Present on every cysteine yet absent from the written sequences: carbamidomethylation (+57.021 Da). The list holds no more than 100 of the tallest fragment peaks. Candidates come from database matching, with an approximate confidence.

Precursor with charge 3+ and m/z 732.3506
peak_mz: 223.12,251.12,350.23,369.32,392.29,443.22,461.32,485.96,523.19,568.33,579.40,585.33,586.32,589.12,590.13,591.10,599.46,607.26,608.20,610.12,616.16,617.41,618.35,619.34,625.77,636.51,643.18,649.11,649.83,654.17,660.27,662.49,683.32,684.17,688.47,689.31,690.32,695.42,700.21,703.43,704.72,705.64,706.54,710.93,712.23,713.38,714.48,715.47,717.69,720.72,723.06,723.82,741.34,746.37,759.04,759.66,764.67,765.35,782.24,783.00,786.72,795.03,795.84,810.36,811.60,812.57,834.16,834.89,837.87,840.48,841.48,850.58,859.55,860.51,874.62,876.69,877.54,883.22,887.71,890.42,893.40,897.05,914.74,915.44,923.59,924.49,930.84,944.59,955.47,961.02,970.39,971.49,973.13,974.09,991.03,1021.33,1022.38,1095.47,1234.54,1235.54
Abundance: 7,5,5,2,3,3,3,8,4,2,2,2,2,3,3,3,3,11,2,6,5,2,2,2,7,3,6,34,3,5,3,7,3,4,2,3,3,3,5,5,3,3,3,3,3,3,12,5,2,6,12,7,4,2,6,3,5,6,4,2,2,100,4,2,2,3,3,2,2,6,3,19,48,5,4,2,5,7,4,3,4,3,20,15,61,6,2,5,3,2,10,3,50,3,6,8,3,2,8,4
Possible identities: {"SYVQEPYMNLPSNSHISTK": 0.99}
Molecular formula: C96H147N25O32S
Theoretical neutral mass: 2194.0365 Da
Backbone bonds with an ion: 5 of 18
Neutral mass: 2194.030 Da
Residues the ladder does not order: S1-Y2, P6-S14, H15-K19
Ion assignments: y5 (585.33), y14^2 (795.03), y15^2 (859.55), y16^2 (923.59), y17^2 (973.13), y17^3 (649.11), b2 (251.12), b3 (350.23), b5 (607.26), y15-H2O^2 (850.58), a2 (223.12), y16-H2O^2 or y16-NH3^2 (914.74), y9 or a8 (970.39), b5+i (608.20)

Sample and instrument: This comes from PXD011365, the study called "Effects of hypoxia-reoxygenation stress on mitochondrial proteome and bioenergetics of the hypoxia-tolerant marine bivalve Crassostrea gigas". The biological source of the sample is Magallana gigas. Recorded for this sample: material: gill mitochondria; extract: phosphoprotein-enriched mitochondrial proteins. The protease used was trypsin. MS2 resolution: low (0.5 m/z tolerance).